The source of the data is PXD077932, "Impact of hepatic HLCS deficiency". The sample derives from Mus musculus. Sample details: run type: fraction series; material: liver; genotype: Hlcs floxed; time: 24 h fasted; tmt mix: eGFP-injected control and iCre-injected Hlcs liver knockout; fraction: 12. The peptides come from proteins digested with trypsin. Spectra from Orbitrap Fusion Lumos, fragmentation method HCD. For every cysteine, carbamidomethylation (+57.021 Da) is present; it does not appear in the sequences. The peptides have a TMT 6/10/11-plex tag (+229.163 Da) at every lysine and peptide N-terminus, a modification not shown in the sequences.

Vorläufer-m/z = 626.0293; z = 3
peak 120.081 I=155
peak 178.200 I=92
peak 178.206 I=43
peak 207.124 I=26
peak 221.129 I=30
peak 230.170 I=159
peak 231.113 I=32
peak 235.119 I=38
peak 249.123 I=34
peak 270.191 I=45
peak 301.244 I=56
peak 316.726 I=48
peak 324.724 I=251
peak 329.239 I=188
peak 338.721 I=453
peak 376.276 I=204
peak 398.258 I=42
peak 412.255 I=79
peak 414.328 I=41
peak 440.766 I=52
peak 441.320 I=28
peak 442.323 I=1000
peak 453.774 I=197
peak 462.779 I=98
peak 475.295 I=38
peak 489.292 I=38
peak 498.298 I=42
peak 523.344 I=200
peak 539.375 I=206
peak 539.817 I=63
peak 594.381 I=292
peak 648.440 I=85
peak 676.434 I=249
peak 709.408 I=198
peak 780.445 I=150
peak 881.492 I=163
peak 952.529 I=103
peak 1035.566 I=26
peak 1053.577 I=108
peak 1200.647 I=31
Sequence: VIPHFTATADAFK (99%)
Modified residues: only the fixed ones
Formula: C83[13C]8H140N18[15N]2O22
Precursor mass error: +0.0 ppm
Matched intensity: 88%
Bonds covered: 12 of 12
Protein match: Protein disulfide-isomerase A5 (Pdia5, Q921X9)
Protein positions: 430-442
Assigned peaks: 376.28 = y1 +K | 523.34 = y2 +F | 594.38 = y3 +A | 709.41 = y4 +D | 780.45 = y5 +A | 881.49 = y6 +T | 952.53 = y7 +A | 1053.58 = y8 +T | 1200.65 = y9 +F | 329.24 = b1 +V | 442.32 = b2 +I | 539.38 = b3 +P | 676.43 = b4 +H | 338.72 = b4++ | 412.26 = b5++ +F | 462.78 = b6++ +T | 498.30 = b7++ +A | 1035.57 = y8-H2O | 453.77 = b6-H2O++ | 489.29 = b7-H2O++ | 539.82 = b8-H2O++ | 301.24 = a1 | 414.33 = a2 | 648.44 = a4 | 207.12 = internal PH-CO | 221.13 = internal FT-CO | 231.11 = internal FT-H2O | 235.12 = internal PH | 249.12 = internal FT | 120.08 = imm. F | 230.17 = intact tag